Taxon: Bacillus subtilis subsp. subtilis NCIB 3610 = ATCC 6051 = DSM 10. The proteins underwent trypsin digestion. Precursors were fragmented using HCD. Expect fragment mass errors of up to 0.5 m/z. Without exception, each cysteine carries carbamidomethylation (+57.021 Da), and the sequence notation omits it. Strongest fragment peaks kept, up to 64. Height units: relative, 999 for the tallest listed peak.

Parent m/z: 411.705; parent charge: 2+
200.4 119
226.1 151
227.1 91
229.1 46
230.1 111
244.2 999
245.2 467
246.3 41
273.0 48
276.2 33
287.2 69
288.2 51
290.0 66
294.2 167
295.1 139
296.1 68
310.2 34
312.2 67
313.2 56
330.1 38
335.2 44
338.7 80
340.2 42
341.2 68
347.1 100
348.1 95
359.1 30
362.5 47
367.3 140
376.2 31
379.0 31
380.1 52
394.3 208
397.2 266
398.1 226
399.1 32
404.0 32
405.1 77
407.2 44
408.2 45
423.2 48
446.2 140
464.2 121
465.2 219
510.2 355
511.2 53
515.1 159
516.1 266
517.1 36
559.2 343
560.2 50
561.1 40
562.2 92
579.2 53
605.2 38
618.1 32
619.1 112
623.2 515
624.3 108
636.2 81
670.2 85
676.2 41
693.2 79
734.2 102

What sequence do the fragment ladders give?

A precursor at m/z 411.705 with charge 2+ means a neutral mass of 821.395 Da.

y ions in order from the C-terminus, measured from water plus a proton (19.018):
y2 294.2: +275.2 = a gap that could be C(+57.02) + D, or F + K/Q, or K/Q + M(+15.99)
y3 423.2: +129.0 = E
y4 510.2: +87.0 = S
y5 623.2: +113.0 = L/I
Step from the last y ion to MH+: 199.2 = a gap that could be A + K/Q

b series, N-terminal end first, starting from the mass of a proton (1.007):
b2 200.4: +199.4 = a gap that could be A + K/Q
b(n) 676.2: +475.8 = a gap of unknown composition
Last b -> MH+ - H2O (whole peptide): 128.2 = K/Q

Given the precursor mass, the b ion at 676.2 and the y ion at 294.2 break bonds that are 147.0 apart: perhaps F, or M(+15.99)

Putting the steps together: [199.4 Da]LSE[147.0 Da](K/Q). This is not a full sequence. L = Leu or Ile.

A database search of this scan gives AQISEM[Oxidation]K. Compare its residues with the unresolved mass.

199.4 Da is AQ, whose residues add up to 199.096.
147.0 Da is M[Oxidation], whose residues add up to 147.035.
Total: 821.395 Da calculated, 821.395 Da from the precursor.

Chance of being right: 99%
Peak annotations: b2 200.4 | y2-H2O 276.2 | y2 294.2 | y3-H2O 405.1 | y3 423.2 | y4 510.2 | y5-H2O 605.2 | y5 623.2 | y5 iso1 624.3 | b6 676.2